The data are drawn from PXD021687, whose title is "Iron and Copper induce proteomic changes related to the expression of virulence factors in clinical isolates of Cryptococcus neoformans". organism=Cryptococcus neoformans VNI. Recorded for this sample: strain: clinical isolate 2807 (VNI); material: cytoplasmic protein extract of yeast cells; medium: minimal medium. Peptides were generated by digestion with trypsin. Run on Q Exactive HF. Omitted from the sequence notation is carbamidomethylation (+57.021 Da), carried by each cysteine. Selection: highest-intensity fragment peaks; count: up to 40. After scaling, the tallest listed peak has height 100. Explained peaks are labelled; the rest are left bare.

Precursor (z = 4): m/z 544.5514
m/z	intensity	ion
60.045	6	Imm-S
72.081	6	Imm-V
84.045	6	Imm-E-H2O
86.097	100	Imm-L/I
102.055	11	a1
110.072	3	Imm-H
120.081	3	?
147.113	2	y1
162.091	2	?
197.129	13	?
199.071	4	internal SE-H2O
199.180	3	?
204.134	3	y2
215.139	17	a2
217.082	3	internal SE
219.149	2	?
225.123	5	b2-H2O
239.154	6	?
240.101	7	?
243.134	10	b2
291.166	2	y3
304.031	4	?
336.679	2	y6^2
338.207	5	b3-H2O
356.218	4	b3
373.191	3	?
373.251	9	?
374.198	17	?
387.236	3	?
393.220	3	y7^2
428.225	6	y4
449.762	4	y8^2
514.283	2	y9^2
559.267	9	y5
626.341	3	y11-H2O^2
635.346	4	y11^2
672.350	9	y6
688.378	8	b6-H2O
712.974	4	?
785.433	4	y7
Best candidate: ELLVHNLSELELLLMHSGK
Est. probability: 99%
Calculated monoisotopic mass: 2174.1769 Da
Mass error: -0.2 ppm
Intensity explained: 76%
Cleavages seen: 12 of 18
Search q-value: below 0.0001
Protein match: Large subunit ribosomal protein L32e (CNAG_06222, J9W2U5)
Position in protein: 71-89
Species: Cryptococcus neoformans
Measured neutral mass: 2174.176 Da
Order not shown by the fragments: E1-L2, V4-S8, E9-L10